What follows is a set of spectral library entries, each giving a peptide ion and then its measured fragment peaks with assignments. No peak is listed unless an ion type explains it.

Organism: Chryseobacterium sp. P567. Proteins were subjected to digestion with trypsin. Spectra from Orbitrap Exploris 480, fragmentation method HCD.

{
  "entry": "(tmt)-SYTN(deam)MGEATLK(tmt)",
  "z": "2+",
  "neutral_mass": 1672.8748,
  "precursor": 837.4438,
  "x": [230.170, 289.207, 317.202, 376.276, 452.272, 480.265, 489.360, 553.318, 581.313, 590.406, 661.444, 678.326, 696.340, 790.485, 827.378, 828.438, 828.926, 847.508, 884.401, 978.548, 1013.444, 1084.481, 1093.576, 1167.517, 1185.519, 1194.626, 1298.610, 1357.689],
  "ab": [745, 74, 217, 395, 91, 203, 127, 46, 214, 130, 171, 30, 1000, 42, 105, 176, 68, 190, 45, 719, 130, 84, 214, 42, 69, 134, 54, 76],
  "label": ["cleaved tag", "a1", "b1", "y1", "a2", "b2", "y2", "a3", "b3", "y3", "y4", "b4-H2O", "b4", "y5", "b5", "parent-H2O 2+", "parent-NH3 2+", "y6", "b6", "y7", "b7", "b8", "y8", "b9-H2O", "b9", "y9", "b10", "y10"]
}
Reliability: confident

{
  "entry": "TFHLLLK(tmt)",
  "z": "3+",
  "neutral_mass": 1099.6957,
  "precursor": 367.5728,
  "x": [110.071, 120.081, 221.129, 223.155, 230.170, 245.183, 251.150, 257.140, 285.135, 359.249, 364.233, 376.276, 386.182, 398.219, 426.797, 471.272, 481.256, 489.360, 499.267, 584.355, 594.339, 602.444, 612.351, 715.528],
  "ab": [310, 127, 29, 55, 251, 14, 88, 36, 174, 26, 13, 1000, 461, 105, 15, 45, 65, 446, 147, 23, 23, 109, 29, 102],
  "label": ["Imm-H", "Imm-F", "a2", "internal HL-CO", "cleaved tag", "y2 2+", "internal HL", "internal FH-CO", "internal FH", "y1-NH3", "internal HLL", "y1", "b3", "internal FHL", "y5 2+", "a4", "b4-H2O", "y2", "b4", "a5", "b5-H2O", "y3", "b5", "y4"]
}
Reliability: confident